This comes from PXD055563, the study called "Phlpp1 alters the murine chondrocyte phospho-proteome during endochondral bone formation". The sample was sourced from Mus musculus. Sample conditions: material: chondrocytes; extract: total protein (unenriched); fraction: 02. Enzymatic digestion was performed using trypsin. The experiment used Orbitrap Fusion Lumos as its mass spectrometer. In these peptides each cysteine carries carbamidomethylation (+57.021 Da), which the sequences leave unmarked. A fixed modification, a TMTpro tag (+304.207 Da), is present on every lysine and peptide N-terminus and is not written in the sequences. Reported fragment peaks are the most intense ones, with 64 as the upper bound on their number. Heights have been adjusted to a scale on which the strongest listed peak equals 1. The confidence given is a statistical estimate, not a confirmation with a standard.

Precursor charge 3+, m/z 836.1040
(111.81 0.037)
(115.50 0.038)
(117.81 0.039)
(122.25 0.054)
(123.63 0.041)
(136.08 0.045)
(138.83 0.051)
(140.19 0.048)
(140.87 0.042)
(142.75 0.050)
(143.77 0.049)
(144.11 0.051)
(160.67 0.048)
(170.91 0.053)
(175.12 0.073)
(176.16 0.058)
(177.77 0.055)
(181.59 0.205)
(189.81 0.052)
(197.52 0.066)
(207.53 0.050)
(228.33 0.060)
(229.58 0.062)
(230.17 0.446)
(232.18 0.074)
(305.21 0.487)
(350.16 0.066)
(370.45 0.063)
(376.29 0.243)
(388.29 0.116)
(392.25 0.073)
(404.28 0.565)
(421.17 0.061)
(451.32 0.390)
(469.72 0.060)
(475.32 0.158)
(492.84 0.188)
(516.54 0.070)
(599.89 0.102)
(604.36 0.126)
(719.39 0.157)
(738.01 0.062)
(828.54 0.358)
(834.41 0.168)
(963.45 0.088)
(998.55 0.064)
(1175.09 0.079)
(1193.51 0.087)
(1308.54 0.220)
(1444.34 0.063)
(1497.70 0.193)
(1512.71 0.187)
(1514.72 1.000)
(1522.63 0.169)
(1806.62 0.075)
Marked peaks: 451.32 is y1, 492.84 is y3²⁺, 599.89 is y5²⁺, 404.28 is b1, 475.32 is b2, 604.36 is b3, 719.39 is b4, 834.41 is b5, 963.45 is b6, 1193.51 is b8, 1308.54 is b9, 1522.63 is b11, 376.29 is a1, 305.21 is whole tag
Possible sequences:
1. VAEDDEDDDVDTKK (prob. 0.99)
Modified residues: only the fixed ones
Calculated monoisotopic mass: 2505.2904 Da
Error: -0.1 ppm
Share of listed intensity explained: 42%
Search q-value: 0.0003
Neutral mass: 2505.290 Da